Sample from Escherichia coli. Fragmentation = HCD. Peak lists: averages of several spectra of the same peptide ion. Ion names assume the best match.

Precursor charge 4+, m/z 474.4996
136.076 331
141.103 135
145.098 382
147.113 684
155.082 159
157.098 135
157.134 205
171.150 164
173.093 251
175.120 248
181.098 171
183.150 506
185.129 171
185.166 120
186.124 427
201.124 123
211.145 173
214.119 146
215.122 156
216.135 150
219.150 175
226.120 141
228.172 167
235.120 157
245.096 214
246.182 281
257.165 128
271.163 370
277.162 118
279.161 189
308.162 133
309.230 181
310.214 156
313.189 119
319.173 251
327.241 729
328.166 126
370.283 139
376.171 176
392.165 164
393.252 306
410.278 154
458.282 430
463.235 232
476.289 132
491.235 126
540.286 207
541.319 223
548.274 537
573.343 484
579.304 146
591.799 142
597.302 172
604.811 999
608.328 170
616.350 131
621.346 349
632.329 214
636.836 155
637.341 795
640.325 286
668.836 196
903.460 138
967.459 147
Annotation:
ion	m/z
y1	147.11
int. GP	155.08
b2-17	211.15
int. SK	216.14
b2	228.17
int. PM(ox)	245.10
y2	246.18
b5-18^2+	271.16
b3-18	309.23
b3-17	310.21
int. PSK	313.19
y5^2+	319.17
b3	327.24
int. PM(ox)F	392.17
y3	393.25
b4	458.28
y4-64	476.29
int. PM(ox)FV	491.24
y4	540.29
b5-18	541.32
y5-64	573.34
b11^2+	579.30
y10^2+	591.80
y11-64^2+	608.33
b6	616.35
parent^3+	632.33
y12-64^2+	636.84
y5	637.34
y11^2+	640.33
y12^2+	668.84
y8-64	903.46
y8	967.46
What it could be:
  KVVMTGPSKDNTPM(ox)FVK, confident
Mods: oxidation on M14; Formula: C83H139N21O25S2; Explained intensity: 52%; Backbone bonds with an ion: 13 of 16; Taxon: Escherichia coli